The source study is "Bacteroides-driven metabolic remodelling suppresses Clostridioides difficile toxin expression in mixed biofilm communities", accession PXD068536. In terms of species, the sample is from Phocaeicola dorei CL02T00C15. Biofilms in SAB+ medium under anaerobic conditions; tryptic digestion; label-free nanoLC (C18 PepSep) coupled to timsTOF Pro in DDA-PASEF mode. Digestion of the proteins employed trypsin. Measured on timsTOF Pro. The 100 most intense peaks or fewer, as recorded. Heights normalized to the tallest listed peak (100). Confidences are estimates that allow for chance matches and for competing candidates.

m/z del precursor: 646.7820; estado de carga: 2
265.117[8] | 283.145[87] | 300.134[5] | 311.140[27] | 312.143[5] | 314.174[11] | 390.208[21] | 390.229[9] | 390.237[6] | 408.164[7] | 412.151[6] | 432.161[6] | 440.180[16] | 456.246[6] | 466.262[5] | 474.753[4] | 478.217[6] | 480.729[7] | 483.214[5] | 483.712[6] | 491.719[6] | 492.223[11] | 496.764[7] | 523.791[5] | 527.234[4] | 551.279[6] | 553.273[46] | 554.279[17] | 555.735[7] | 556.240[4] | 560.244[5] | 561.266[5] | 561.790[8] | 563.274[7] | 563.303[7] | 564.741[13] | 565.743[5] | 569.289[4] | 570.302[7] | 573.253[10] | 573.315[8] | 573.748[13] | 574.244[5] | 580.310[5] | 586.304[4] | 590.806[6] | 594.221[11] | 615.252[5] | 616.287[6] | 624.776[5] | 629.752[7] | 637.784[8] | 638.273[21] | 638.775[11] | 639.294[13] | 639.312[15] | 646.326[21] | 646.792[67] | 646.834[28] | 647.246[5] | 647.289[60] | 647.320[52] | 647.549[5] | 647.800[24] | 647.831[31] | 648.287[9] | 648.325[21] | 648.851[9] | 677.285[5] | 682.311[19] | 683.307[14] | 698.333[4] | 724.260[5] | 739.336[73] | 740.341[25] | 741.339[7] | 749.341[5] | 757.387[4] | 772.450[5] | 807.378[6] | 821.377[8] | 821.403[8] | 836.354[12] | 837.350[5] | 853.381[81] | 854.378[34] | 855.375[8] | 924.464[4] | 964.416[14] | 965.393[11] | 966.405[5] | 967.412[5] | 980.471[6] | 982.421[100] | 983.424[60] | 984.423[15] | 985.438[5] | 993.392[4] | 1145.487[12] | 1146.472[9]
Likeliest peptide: FYENGEYTNR
How sure: 99%
Mods: none | Chemical formula: C57H77N15O20 | Precursor error: +1.9 ppm | Bond coverage: 7 of 9 | Order taken from the database: T8-R10
Fragment assignments:
390.208  y3
553.273  y4
682.311  y5
739.336  y6
853.381  y7
982.421  y8
491.719  y8(2+)
1145.487  y9
573.253  y9(2+)
311.140  b2
440.180  b3
836.354  y7-NH3
964.416  y8-H2O
965.393  y8-NH3
564.741  y9-NH3(2+)
594.221  b5-NH3
283.145  a2
637.784  p-H2O(2+)
638.273  p-NH3(2+)
265.117  internal YT
312.143  b2 M+1
554.279  y4 M+1
638.775  p-NH3(2+) M+1
740.341  y6 M+1
741.339  y6 M+2
837.350  y7-NH3 M+1
854.378  y7 M+1
855.375  y7 M+2
966.405  y8-NH3 M+1
967.412  y8-NH3 M+2
983.424  y8 M+1
984.423  y8 M+2